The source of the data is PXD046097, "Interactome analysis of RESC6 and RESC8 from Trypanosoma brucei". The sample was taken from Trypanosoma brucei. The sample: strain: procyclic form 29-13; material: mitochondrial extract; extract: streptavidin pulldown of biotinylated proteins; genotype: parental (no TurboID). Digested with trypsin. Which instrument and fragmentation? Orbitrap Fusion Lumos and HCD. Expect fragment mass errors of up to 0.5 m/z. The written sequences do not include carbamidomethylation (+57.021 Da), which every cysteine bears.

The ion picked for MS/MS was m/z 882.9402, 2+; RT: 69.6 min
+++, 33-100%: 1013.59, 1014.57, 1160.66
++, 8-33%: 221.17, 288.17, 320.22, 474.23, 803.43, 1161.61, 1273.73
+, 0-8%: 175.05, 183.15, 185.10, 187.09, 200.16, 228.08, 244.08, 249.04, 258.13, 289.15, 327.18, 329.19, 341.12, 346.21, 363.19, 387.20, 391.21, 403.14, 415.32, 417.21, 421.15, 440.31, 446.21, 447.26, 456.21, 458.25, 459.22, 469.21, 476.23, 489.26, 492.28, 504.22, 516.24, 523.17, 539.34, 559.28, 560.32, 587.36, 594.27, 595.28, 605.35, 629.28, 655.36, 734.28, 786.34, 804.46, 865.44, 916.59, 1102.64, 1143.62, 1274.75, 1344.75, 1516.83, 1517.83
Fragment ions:
175.05,y1
417.21,y3
803.43,y6
916.59,y7
1013.59,y8
1160.66,y9
1273.73,y10
1344.75,y11
1516.83,y13
249.04,b2
421.15,b4
492.28,b5
605.35,b6
786.34,y6-NH3
1143.62,y9-NH3
403.14,b4-H2O
474.23,b5-H2O
587.36,b6-H2O
221.17,a2
288.17,b3-H2O or y2
804.46,y6 isotope
1014.57,y8 isotope
1161.61,y9 isotope
1274.75,y10 isotope
1517.83,y13 isotope
Proposed sequence: TFGDALFPLPCEELR, near certain, 99%
Modified residues: only the fixed ones | Chemical formula: C80H121N19O24S | Mass error: +6.0 ppm | Explained intensity: 70% | Backbone bonds with an ion: 9 of 14 | Organism: Trypanosoma brucei | Stretches of unproven order: T1-F2, G3-D4, P10-E12, E13-L14